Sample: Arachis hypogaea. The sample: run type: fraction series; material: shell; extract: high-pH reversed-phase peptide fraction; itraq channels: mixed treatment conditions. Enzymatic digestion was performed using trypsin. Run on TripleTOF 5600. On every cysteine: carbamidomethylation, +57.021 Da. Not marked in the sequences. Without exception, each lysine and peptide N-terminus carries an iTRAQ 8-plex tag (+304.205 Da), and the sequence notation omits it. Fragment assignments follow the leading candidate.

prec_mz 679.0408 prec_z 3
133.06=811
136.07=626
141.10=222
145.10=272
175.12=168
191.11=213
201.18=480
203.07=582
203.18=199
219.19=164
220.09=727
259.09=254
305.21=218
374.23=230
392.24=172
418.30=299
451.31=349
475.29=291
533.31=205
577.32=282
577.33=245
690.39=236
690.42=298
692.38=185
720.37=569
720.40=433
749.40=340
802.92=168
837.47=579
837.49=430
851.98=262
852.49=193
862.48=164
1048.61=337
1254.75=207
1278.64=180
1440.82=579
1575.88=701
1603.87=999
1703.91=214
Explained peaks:
y1 +R 175.12
y6 720.40
y10 1278.64
b1 +L 418.30
b10 1575.88
cleaved tag 305.21
Matches: {"LHTTRSWEFLGLN[+0.9840]R": "25%", "ISM[+15.9949]PIRRPALSCASR": "25%"}
Another sequence also explains some of the peaks.
Measured neutral mass: 2034.101 Da